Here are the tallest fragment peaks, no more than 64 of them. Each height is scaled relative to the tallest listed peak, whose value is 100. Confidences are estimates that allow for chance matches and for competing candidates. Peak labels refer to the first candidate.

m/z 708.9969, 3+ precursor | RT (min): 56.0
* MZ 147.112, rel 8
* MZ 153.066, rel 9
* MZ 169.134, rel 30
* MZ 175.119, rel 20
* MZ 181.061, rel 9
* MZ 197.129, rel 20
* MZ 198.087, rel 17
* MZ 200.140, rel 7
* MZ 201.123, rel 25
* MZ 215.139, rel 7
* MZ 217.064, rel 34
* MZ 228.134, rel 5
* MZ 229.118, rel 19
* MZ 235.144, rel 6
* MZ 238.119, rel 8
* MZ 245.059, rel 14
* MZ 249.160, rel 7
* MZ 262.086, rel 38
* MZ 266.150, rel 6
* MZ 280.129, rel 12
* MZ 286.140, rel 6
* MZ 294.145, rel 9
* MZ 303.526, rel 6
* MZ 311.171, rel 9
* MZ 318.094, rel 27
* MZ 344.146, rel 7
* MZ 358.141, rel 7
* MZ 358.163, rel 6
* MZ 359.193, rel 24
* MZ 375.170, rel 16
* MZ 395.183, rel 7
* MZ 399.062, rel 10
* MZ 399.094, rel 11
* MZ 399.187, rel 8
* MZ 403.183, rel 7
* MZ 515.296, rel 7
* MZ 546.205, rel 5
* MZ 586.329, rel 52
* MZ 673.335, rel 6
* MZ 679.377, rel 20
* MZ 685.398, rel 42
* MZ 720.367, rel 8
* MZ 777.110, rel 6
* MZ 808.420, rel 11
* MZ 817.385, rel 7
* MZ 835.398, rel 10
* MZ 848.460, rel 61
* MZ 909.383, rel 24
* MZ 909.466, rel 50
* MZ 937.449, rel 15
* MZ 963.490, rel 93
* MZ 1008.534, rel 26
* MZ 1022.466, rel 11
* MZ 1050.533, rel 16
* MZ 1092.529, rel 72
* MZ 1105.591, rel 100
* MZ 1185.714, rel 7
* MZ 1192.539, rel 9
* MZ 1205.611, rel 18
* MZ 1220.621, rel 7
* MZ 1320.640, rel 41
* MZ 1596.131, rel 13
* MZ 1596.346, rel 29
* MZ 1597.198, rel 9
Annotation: [(147.112, "y1"), (198.087, "b2-CH4SO"), (245.059, "b2-NH3"), (262.086, "b2"), (311.171, "b3-CH4SO"), (318.094, "SDD internal"), (344.146, "DDI internal"), (358.141, "b3-NH3"), (359.193, "y3"), (375.170, "b3"), (515.296, "y4"), (586.329, "y5"), (685.398, "y6"), (848.460, "y7"), (963.490, "y8"), (1092.529, "y9"), (1205.611, "y10"), (1320.640, "y11")]
Top candidate: M(ox)NLSDDIDLEDYVARPDK
Match confidence: 99%
Modifications: oxidation on M1
Theoretical neutral mass: 2123.9681 Da
Mass error: +0.4 ppm
Share of listed intensity explained: 45%
Cleavages seen: 12 of 17
Stretches of unproven order: M1-N2, S4-I7, P16-D17
Probable second peptide in the scan: WHAPSDTGGLPVTEYVIER, 3+, precursor 709.69. Ions: y1 175.119, b3 395.183, y5 679.377, y6 808.420, b9 909.383, y7 909.466, y8 1008.534, b10 1022.466, y9 1105.591

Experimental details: Sample organism: Schistosoma mansoni. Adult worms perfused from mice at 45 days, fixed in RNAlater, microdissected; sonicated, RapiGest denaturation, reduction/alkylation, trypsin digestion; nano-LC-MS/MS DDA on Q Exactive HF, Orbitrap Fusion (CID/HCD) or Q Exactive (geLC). Recorded for this sample: material: esophageal fragment; time: adult, 45 days after mouse infection. Protease used: trypsin.